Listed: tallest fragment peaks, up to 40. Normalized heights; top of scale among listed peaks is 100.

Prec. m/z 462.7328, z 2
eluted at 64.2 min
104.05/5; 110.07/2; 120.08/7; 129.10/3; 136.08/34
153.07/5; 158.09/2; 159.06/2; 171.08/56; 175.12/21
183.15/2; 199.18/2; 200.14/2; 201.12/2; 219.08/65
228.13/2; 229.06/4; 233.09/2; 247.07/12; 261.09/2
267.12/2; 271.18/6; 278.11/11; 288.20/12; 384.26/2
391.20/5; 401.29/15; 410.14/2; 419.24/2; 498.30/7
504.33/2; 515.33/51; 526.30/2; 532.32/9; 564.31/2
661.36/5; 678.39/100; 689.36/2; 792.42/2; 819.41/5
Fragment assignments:
175.12 → y1
288.20 → y2
401.29 → y3
515.33 → y4
678.39 → y5
247.07 → b2
410.14 → b3
158.09 → y1-NH3
271.18 → y2-NH3
384.26 → y3-NH3
498.30 → y4-NH3
661.36 → y5-NH3
229.06 → b2-H2O
219.08 → a2
200.14 → internal-NI-CO
228.13 → internal-NI
278.11 → internal-YN
391.20 → internal-YNI
104.05 → imm(M)
136.08 → imm(Y)
Peptide call: DMYNIIR
Match confidence: 99%
Modifications: none | Molecular formula: C40H65N11O12S | Theoretical neutral mass: 923.4535 Da | Intensity explained: 76% | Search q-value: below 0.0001 | Protein match: Holocytochrome c-type synthase (HCCS, P53701) | Location: 146-152

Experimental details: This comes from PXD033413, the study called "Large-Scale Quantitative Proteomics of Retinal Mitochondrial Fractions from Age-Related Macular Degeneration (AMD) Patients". Origin (species): Homo sapiens. Peptides were produced with trypsin as the protease. The instrument was Orbitrap Fusion Lumos.